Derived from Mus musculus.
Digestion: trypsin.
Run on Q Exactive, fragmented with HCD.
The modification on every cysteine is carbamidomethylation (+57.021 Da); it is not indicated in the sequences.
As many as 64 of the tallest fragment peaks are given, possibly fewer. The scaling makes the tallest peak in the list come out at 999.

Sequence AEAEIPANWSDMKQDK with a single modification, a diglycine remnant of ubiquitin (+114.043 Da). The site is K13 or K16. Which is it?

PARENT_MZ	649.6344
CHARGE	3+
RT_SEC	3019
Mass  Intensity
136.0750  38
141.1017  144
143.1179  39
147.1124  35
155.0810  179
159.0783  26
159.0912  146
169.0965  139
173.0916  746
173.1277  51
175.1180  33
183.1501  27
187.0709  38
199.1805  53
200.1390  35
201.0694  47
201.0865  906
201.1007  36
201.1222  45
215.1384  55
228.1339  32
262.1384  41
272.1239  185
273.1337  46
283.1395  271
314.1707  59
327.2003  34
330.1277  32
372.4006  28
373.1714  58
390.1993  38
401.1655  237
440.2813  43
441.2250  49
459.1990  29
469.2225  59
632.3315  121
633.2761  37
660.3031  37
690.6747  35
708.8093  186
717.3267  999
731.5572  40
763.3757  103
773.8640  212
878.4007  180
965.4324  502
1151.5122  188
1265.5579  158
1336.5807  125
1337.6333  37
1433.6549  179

The site is K13: AEAEIPANWSDMK(gg)QDK. Checked against y1 at 147.1124, y2 at 262.1384 and y3 at 390.1993: K13 fits, no fit for K16.

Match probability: 99%
Assigned peaks:
141.1017: int PA-CO
147.1124: y1
159.0912: imm W
169.0965: int PA
173.0916: a2
201.0865: b2
262.1384: y2
272.1239: b3
283.1395: int PAN
314.1707: int AEI
330.1277: int EAE
373.1714: y3-NH3
390.1993: y3
401.1655: b4
459.1990: int ANWS
632.3315: y4
633.2761: y9++
708.8093: y11-NH3++
717.3267: y11++
763.3757: y5
773.8640: y12++
878.4007: y6
965.4324: y7
1151.5122: y8
1265.5579: y9
1336.5807: y10
1433.6549: y11